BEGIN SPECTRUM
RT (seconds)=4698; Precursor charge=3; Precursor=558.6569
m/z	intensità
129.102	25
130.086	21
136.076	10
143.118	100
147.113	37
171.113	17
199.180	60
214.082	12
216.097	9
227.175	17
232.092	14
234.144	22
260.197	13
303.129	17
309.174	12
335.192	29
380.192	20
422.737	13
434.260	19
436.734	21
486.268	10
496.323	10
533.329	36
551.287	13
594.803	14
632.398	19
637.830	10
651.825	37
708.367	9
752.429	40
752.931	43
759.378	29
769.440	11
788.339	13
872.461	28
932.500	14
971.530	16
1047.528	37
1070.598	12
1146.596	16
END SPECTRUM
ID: GIPERYVNLVVVTSK
Estimated probability: 99%
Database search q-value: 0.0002
Protein's organism: Trichoplusia ni
Residues the ladder does not order: G1-I2, P3-L9
Interpreted peaks:
- y1, 147.113
- y2, 234.144
- y3, 335.192
- y4, 434.260
- y5, 533.329
- y6, 632.398
- y13^2+, 752.429
- b2, 171.113
- y1-H2O, 129.102
- y1-NH3, 130.086
- a2, 143.118
- int. PERYVN, 759.378
- imm. Y, 136.076
- y13^2+ isotope, 752.931

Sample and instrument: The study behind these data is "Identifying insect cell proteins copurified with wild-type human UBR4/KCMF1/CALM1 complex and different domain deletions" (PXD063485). Species of origin: Trichoplusia ni. Sample conditions: strain: High Five cells; material: purified recombinant human UBR4/KCMF1/CALM1 complex with copurified insect proteins; extract: HisTrap affinity and size-exclusion purification. The digestion used trypsin. Fragmentation: HCD; instrument: Orbitrap Exploris 480.